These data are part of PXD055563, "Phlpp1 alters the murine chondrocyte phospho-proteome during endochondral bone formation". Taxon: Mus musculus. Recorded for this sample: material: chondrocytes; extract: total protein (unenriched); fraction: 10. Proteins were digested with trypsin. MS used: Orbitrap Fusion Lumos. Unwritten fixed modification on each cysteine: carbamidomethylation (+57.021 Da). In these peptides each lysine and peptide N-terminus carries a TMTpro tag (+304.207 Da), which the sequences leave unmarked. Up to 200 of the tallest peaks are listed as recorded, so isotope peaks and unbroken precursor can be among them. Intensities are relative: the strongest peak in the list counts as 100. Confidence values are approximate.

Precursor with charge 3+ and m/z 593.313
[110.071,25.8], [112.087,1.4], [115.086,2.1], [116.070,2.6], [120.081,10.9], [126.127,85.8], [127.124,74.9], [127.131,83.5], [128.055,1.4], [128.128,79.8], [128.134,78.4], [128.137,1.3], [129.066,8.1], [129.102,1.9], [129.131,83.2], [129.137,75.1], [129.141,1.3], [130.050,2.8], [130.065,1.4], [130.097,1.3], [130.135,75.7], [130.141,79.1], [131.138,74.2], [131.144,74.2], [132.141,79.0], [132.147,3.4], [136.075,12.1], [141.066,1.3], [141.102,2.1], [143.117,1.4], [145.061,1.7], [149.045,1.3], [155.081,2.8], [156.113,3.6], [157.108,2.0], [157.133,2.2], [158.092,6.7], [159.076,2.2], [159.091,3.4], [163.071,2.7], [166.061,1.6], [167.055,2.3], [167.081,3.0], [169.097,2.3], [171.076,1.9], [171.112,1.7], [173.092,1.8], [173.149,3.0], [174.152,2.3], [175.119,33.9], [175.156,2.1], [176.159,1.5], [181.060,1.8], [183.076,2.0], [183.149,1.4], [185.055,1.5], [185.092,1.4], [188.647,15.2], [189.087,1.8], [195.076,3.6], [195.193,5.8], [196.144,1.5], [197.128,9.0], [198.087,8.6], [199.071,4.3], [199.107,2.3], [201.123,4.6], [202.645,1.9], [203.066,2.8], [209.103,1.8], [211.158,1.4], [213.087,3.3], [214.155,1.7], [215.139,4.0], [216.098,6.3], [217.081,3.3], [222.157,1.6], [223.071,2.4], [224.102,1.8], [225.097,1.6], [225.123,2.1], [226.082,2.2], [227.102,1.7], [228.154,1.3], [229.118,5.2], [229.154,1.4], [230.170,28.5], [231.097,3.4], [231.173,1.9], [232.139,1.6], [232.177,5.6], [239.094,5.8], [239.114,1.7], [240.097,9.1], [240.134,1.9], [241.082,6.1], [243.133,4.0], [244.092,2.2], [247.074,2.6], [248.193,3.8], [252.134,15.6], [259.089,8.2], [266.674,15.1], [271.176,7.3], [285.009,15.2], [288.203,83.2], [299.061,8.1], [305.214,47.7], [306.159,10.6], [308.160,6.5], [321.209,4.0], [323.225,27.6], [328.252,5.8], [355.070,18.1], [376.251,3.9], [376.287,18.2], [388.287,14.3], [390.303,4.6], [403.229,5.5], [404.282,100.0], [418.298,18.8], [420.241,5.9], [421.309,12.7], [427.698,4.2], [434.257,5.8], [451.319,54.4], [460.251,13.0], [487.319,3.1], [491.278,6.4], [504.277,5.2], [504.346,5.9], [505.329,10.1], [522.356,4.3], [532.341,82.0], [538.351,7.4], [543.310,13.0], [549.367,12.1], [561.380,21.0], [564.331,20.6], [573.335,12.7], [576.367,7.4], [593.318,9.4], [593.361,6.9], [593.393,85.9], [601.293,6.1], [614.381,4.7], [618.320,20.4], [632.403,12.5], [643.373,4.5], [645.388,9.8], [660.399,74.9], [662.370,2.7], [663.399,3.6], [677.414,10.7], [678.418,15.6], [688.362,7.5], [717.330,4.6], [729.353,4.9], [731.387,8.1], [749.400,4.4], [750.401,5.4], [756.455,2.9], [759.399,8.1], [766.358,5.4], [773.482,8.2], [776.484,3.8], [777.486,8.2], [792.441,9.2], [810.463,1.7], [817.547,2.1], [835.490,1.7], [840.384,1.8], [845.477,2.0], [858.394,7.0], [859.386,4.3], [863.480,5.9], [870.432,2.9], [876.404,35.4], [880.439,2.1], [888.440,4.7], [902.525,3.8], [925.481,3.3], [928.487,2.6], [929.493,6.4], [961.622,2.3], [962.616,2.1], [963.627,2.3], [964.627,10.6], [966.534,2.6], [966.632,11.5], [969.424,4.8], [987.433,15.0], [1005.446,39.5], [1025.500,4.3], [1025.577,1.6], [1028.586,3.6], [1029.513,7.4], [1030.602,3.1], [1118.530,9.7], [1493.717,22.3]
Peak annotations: y1 at 175.119, y2 at 288.203, y3 at 403.229, y4 at 504.277, y5 at 618.320, y7 at 876.404, y8 at 1005.446, y9 at 1118.530, b1 at 404.282, b2 at 532.341, b3 at 660.399, b4 at 773.482, b5 at 902.525, y1-H2O at 157.108, y1-NH3 at 158.092, y2-NH3 at 271.176, y5-NH3 at 601.293, y6-H2O at 729.353, y7-H2O at 858.394, y7-NH3 at 859.386, y8-H2O at 987.433, b3-NH3 at 643.373, b4-NH3 at 756.455, a1 at 376.287, a2 at 504.346, a3 at 632.403, int. TD-CO at 189.087, int. NT-H2O at 198.087, int. TD-H2O at 199.071, int. DL-CO at 201.123, int. LE-CO at 215.139, int. NT at 216.098, int. TD at 217.081, int. LE-H2O at 225.123, int. EN-H2O at 226.082, int. DL at 229.118, int. LE at 243.133, int. EN at 244.092, immonium R-NH3 at 112.087, tag ion at 305.214, reporter at 126.127, reporter at 127.124, reporter at 127.131, reporter at 128.128, reporter at 128.134, reporter at 128.137, reporter at 129.131, reporter at 129.137, reporter at 129.141, reporter at 130.135, reporter at 130.141, reporter at 131.138, reporter at 131.144, reporter at 132.141, reporter at 132.147
ID: VQQLEEENTDLR
Probability correct: 99%
Modifications: only the fixed ones | Elemental formula: C68[13C]7H125N19[15N]2O28 | Matched intensity: 63% | Cleavages seen: 10 of 11 | Protein: Rab11 family-interacting protein 4 (Rab11fip4, Q8BQP8) | Measured neutral mass: 1776.917 Da